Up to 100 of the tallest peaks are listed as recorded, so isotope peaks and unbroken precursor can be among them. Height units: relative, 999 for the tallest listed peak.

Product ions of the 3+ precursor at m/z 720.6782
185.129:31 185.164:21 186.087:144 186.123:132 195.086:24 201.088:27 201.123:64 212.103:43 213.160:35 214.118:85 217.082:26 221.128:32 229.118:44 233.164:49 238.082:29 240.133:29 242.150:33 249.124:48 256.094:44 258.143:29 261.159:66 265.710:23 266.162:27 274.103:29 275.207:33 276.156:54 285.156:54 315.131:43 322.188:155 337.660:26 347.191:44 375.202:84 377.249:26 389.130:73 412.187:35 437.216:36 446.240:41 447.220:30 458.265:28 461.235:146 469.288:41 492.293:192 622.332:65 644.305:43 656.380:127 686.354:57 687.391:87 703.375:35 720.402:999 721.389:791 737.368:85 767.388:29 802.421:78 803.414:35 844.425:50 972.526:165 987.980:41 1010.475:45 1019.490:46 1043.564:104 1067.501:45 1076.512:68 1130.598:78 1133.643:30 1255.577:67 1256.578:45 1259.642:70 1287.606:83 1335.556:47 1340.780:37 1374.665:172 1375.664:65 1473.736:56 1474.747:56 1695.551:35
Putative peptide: NADGTDIVDESAGIDAFGHKK
Match probability: 99%
Molecular formula: C91H142N26O35 | Mass error: -0.1 ppm | Explained intensity: 24% | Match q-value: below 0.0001 | From protein: Phosphofructokinase (pfk-1, Q8KC23) | Location: 238-258 | Species: Chlorobaculum tepidum | Residues the ladder does not order: N1-A2, D3-I7, G13-I14, A16-F17, G18-H19
Assignments:
186.087  b2
242.150  int. AGI
256.094  int. DGT-H2O
274.103  int. DGT
275.207  y2
389.130  int. DGTD
469.288  y4
687.391  y6
737.368  y14(2+)
802.421  y7
972.526  y9
987.980  y19(2+)
1043.564  y10
1130.598  y11
1259.642  y12
1374.665  y13
1375.664  y13 13C
1473.736  y14
1474.747  y14 13C

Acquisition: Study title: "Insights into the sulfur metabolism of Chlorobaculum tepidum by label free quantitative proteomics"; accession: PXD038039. The sample originates from Chlorobaculum tepidum TLS. Conditions of this sample: material: whole cell lysate; time: 40 hours post incubation. Enzyme used for proteolysis: trypsin. Ions fragmented via HCD.